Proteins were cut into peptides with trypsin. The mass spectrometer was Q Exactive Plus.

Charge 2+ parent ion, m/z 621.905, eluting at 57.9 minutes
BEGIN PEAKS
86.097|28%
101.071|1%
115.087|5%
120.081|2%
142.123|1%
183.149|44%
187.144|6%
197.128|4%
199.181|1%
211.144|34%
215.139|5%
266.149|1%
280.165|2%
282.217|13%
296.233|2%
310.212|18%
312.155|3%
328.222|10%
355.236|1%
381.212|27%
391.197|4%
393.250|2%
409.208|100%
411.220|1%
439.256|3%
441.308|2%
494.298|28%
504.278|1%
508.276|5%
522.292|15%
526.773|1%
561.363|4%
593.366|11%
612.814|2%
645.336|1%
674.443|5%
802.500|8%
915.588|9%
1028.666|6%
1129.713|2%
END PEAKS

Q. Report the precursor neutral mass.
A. Using (m/z − 1.00728) × 2, the mass is 1241.795 Da.

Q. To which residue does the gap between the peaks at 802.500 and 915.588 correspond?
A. Gap: 113.088 | Match: leucine or isoleucine (L/I) | Residue mass: 113.084

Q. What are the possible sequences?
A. ITILQLSTLLK - near certain, 99%

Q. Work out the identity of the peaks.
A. 561.363 is y5 | 674.443 is y6 | 802.500 is y7 | 915.588 is y8 | 1028.666 is y9 | 1129.713 is y10 | 215.139 is b2 | 328.222 is b3 | 441.308 is b4 | 197.128 is b2-H2O | 310.212 is b3-H2O | 187.144 is a2 | 355.236 is internal-ILQ | 86.097 is imm. L/I | 101.071 is imm. Q